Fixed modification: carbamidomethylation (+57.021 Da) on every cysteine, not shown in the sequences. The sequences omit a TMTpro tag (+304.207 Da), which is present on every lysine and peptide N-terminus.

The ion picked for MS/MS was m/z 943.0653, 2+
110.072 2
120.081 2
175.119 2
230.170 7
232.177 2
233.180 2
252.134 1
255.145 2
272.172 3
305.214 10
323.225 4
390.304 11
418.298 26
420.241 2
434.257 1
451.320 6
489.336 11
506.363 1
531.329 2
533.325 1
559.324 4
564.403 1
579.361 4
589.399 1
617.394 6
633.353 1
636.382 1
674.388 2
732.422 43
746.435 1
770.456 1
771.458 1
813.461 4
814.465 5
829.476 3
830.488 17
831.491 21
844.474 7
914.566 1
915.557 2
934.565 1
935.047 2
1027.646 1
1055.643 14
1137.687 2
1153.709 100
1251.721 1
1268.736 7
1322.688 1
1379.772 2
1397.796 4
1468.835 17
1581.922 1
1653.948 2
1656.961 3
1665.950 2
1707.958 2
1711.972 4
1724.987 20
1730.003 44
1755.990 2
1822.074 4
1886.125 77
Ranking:
* IAQDPILPPGPPIPR - 99%
Modified residues: only the fixed ones; Calculated monoisotopic mass: 1884.1158 Da; Precursor mass error: +0.2 ppm; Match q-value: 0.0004; Protein: Titin (TTN, A0A9F5I8Y1)
Peak assignments: 175.119 y1+, 272.172 y2+, 579.361 y5+, 636.382 y6+, 830.488 y8+, 1153.709 y11+, 1268.736 y12+, 418.298 b1+, 489.336 b2+, 617.394 b3+, 732.422 b4+, 829.476 b5+, 1055.643 b7+, 255.145 y2-NH3+, 813.461 y8-NH3+, 1251.721 y12-NH3+, 1379.772 y13-NH3+, 390.304 a1+, 589.399 a3+, 1027.646 a7+, 252.134 int. PPG, 559.324 int. PPGPPI, 305.214 tag ion

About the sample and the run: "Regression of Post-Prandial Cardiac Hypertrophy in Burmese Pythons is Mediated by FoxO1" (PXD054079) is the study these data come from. The sample was obtained from Python bivittatus. The sample: material: heart ventricle tissue; mixed: pooled feeding timepoints (TMT multiplex). Enzyme: trypsin. Note that the instrument was Q Exactive HF-X. The peak lists were processed by MaxQuant, which moves fragments of known charge to their 1+ m/z.